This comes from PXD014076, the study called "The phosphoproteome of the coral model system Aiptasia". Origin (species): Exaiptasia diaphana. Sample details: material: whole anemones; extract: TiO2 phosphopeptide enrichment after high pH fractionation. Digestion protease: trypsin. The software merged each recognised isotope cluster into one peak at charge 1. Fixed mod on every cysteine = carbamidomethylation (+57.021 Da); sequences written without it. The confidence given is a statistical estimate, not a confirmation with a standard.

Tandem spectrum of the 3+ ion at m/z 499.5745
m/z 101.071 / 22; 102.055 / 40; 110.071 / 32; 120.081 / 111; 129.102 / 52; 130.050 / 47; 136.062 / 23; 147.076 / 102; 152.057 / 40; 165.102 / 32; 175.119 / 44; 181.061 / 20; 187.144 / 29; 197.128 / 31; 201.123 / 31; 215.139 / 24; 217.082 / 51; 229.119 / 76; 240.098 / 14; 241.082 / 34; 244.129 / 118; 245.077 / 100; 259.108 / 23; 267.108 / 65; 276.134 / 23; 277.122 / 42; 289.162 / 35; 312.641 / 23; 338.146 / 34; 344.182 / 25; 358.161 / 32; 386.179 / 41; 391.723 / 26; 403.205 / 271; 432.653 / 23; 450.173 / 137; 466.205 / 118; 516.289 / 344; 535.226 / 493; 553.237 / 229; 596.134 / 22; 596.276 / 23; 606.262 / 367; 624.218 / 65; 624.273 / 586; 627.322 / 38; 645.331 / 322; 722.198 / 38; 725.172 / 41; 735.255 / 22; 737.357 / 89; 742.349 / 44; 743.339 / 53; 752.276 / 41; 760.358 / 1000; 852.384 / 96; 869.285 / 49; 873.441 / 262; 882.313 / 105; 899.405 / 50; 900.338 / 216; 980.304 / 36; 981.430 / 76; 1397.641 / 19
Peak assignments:
101.071  Q immonium
102.055  E immonium
110.071  H immonium
175.119  y1
201.123  ID-28 internal
217.082  DE-28 internal
229.119  ID internal
245.077  DE internal
267.108  b2
277.122  b5^2
289.162  y2
312.641  b6^2
338.146  b3
358.161  IDE internal
386.179  y3-17
403.205  y3
466.205  b4
516.289  y4
535.226  b5-18
553.237  b5
596.276  a6
606.262  b6-18
624.273  b6
627.322  y5-18
645.331  y5
737.357  b7
742.349  y6-18
743.339  y6-17
760.358  y6
852.384  b8
873.441  y7
981.430  b9
Assignment: HEAQSAIDELNNR - 99%
Modified residues: none | Theoretical neutral mass: 1495.7015 Da | Matched intensity: 76% | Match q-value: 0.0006 | Protein: RRM domain-containing protein (A0A913YBC9) | Precursor neutral mass: 1495.702 Da | Stretches of unproven order: H1-E2